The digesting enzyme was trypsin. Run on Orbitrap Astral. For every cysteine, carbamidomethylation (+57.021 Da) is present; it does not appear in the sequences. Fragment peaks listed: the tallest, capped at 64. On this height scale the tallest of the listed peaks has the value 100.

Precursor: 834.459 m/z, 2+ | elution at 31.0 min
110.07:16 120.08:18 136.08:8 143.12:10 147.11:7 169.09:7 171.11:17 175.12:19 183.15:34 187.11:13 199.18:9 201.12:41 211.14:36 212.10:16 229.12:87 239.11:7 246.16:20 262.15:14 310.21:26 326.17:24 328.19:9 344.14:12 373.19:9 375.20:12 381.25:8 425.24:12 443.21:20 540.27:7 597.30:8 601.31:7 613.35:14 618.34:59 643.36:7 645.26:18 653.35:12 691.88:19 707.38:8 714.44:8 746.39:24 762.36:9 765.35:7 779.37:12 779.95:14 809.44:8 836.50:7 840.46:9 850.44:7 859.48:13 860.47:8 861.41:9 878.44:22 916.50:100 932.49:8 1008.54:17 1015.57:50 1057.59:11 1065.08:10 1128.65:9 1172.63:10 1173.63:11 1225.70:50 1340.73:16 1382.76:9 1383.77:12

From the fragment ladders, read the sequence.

Precursor: m/z 834.459; charge: 2+; neutral mass: 1666.903 Da.

y series, reading in from the C-terminus, initial value water plus a proton (19.018):
y1 175.12: +156.10 = R
y2 246.16: +71.04 = A
y(n) 618.34: +372.18 = an unassigned stretch
y(n) 746.39: +128.05 = Q
y(n) 859.48: +113.09 = L/I
y(n) 916.50: +57.02 = G
y(n) 1015.57: +99.07 = V
y(n) 1128.65: +113.08 = L/I
y(n) 1225.70: +97.05 = P
y(n) 1340.73: +115.03 = D
How far from the last y ion to MH+? 327.18 = an unassigned stretch

b ions read from the N-terminal end; the starting point is a proton (1.007):
b2 229.12: +228.11 = possibly D + L/I, or E + V, or M + P
b3 328.19: +99.07 = V
b4 443.21: +115.02 = D
b5 540.27: +97.06 = P
b6 653.35: +113.08 = L/I
b(n) 809.44: +156.09 = possibly R, or G + V

So far the sequence reads (228.11 Da)VDPLVGLQ(372.18 Da)AR, with masses in place of the unread parts. L is written for L/I.

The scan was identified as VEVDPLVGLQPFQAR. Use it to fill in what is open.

VE accounts for the 228.11 gap (calc. 228.111).
PFQ accounts for the 372.18 gap (calc. 372.180).
The whole peptide comes to 1666.904 Da, against 1666.903 measured.

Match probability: 99%
Assigned peaks: y1+ at 175.12, y2+ at 246.16, y5+ at 618.34, y6+ at 746.39, y7+ at 859.48, y8+ at 916.50, y9+ at 1015.57, y10+ at 1128.65, y11+ at 1225.70, y11++ at 613.35, y12+ at 1340.73, b2+ at 229.12, b3+ at 328.19, b4+ at 443.21, b5+ at 540.27, b6+ at 653.35, b8+ at 809.44, y5-NH3+ at 601.31, a2+ at 201.12, internal PL-CO at 183.15, internal PL at 211.14, internal PLV at 310.21, internal DPL at 326.17, internal EVD at 344.14, internal QPF at 373.19, internal VDPL at 425.24, imm(F) at 120.08
Probably co-isolated: GILPLDSQQILIEAR, 2+, precursor 833.48. Ions: b2+ at 171.11, y3+ at 375.20, b4+ at 381.25, y6+ at 714.44, y9+ at 1057.59, y10+ at 1172.63, y12+ at 1382.76